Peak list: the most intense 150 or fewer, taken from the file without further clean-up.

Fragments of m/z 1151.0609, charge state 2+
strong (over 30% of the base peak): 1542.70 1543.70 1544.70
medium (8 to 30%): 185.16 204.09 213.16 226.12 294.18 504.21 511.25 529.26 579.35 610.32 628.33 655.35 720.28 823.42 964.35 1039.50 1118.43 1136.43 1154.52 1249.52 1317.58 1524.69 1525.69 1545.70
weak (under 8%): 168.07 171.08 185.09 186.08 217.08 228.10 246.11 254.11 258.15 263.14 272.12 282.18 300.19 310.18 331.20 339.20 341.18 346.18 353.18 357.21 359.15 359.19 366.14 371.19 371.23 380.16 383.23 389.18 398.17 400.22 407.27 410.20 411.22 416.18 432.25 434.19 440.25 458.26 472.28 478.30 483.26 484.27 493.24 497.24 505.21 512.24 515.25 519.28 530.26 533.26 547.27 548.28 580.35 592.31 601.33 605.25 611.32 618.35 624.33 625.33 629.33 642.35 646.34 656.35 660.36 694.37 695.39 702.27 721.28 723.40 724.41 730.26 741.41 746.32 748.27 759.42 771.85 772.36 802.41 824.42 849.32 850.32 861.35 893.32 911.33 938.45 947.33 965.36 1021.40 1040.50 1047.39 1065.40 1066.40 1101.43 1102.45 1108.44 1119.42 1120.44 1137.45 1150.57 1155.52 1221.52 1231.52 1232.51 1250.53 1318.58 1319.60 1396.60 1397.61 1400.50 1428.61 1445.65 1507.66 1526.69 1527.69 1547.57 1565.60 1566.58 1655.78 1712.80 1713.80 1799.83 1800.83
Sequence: IVSTTSGIPQYDTDEDTAIFK
Confidence: 0.99
Mods: none
Formula: C101H157N23O38
Mass error: +0.5 ppm
Matched intensity: 53%
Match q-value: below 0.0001
Precursor neutral mass: 2300.107 Da
Order not fixed by the main ion series: I1-V2, F20-K21
What each peak is: 1542.70 (y13) | 1543.70 (y13+i) | 1544.70 (y13+2i) | 579.35 (y5) | 504.21 (internal-PQYD) | 1317.58 (y11) | 1039.50 (y9) | 1545.70 (y13+3i) | 1524.69 (y13-H2O) | 1154.52 (y10) | 294.18 (y2) | 628.33 (b7-H2O) | 213.16 (b2) | 1525.69 (y13-H2O+i) | 720.28 (internal-PQYDTD) | 823.42 (y7) | 185.16 (a2) | 1318.58 (y11+i) | 1040.50 (y9+i) | 694.37 (y6) | 646.34 (b7) | 389.18 (internal-PQY) | 359.19 (internal-TSGI) | 938.45 (y8) | 1713.80 (y15+i) | 1155.52 (y10+i) | 1712.80 (y15) | 407.27 (y3) | 618.35 (a7) | 1800.83 (y16+i) | 605.25 (internal-PQYDT) | 772.36 (y13^2+i) | 1428.61 (y12-NH3) | 478.30 (y4) | 339.20 (internal-IPQ) | 1799.83 (y16) | 300.19 (b3) | 721.28 (internal-PQYDTD+i) | 258.15 (internal-SGI) | 580.35 (y5+i) | 383.23 (b4-H2O) | 484.27 (b5-H2O) | 1527.69 (y13-H2O+3i) | 1445.65 (y12) | 741.41 (b8-H2O) | 1526.69 (y13-H2O+2i) | 505.21 (internal-PQYD+i) | 629.33 (b7-H2O+i) | 1655.78 (y14) | 771.85 (y13^2) | 228.10 (internal-TSG-H2O) | 282.18 (b3-H2O) | 246.11 (internal-TSG) | 824.42 (y7+i) | 759.42 (b8)

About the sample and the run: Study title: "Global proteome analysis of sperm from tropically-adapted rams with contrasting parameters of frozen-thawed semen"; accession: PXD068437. Species sampled: Ovis aries. The enzyme used for digestion was trypsin. Instrument used: Q Exactive Plus.